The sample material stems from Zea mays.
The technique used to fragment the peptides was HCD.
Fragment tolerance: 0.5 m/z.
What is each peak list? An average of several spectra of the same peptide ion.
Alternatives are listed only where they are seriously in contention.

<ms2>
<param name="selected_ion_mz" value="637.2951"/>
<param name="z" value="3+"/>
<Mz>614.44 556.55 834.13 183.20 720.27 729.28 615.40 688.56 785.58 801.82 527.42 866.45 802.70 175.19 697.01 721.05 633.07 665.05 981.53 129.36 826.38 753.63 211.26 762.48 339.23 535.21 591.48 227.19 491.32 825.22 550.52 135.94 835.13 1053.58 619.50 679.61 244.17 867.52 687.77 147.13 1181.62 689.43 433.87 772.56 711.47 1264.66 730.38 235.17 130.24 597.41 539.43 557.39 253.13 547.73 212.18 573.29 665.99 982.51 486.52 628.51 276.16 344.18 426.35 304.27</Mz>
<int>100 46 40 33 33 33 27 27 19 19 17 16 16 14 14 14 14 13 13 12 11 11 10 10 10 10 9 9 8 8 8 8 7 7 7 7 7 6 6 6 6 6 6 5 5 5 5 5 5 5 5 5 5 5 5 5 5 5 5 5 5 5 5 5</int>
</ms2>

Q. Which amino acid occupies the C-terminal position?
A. R (arginine).

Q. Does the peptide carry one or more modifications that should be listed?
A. Yes, the peptide carries oxidation on M7.

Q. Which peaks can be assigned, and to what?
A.
- y5, 614.44
- y14+++, 556.55
- y14++, 834.13
- y12-H2O++ or y12-NH3++, 720.27
- y6 or b7, 729.28
- y5 isotope, 615.40
- b13-H2O++, 688.56
- y13++, 785.58
- y7, 866.45
- y1, 175.19
- y11++, 665.05
- y8, 981.53
- y10++ or b11++, 591.48
- y8++, 491.32
- y14-H2O++, 825.22
- b3, 244.17
- y7 isotope, 867.52
- y7++, 433.87
- y5-NH3, 597.41
- y9++, 547.73
- y8 isotope, 982.51
- y2, 304.27

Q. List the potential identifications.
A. {"GGEPIQM[Oxidation]SIDHDPNVER": "very high, 99%"}

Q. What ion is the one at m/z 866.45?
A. That peak, m/z 866.45, is y7: the last 7 residues (HDPNVER), charge 1+.

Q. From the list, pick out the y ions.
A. y1, y2, y5, y7, y8, y9, y11, y13 and y14.